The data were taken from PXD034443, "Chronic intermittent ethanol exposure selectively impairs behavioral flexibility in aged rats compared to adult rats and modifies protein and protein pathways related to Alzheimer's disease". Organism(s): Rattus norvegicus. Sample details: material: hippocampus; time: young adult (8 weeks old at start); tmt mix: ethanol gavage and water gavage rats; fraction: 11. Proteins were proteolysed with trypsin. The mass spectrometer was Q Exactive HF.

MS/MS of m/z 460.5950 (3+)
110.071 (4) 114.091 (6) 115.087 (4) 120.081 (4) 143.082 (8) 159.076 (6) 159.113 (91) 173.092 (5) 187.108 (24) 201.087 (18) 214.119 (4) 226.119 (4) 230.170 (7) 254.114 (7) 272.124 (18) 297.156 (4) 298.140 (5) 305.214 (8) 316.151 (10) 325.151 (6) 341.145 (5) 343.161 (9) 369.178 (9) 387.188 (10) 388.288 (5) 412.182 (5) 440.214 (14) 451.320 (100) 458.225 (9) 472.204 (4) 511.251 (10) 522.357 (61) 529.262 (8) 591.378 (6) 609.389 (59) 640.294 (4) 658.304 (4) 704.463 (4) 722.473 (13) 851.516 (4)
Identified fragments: 451.320 = y1 +K[TMTpro]; 522.357 = y2 +A; 609.389 = y3 +S; 722.473 = y4 +L; 851.516 = y5 +E; 187.108 = b2 +SV; 316.151 = b3 +E; 387.188 = b4 +A; 458.225 = b5 +A; 529.262 = b6 +A; 658.304 = b7 +E; 591.378 = y3-H2O; 704.463 = y4-H2O; 298.140 = b3-H2O; 369.178 = b4-H2O; 440.214 = b5-H2O; 511.251 = b6-H2O; 640.294 = b7-H2O; 159.113 = a2; 115.087 = internal-AA-CO; 143.082 = internal-AA; 159.076 = internal-SA; 173.092 = internal-EA-CO; 201.087 = internal-EA; 214.119 = internal-AAA; 254.114 = internal-EAA-H2O; 272.124 = internal-EAA; 343.161 = internal-EAAA; 305.214 = cleaved tag
Potential peptides:
* SVEAAAELSAK[TMTpro] [secure]
Calculated monoisotopic mass: 1378.7628 Da
Matched intensity: 91%
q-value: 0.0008
Observed mass: 1378.763 Da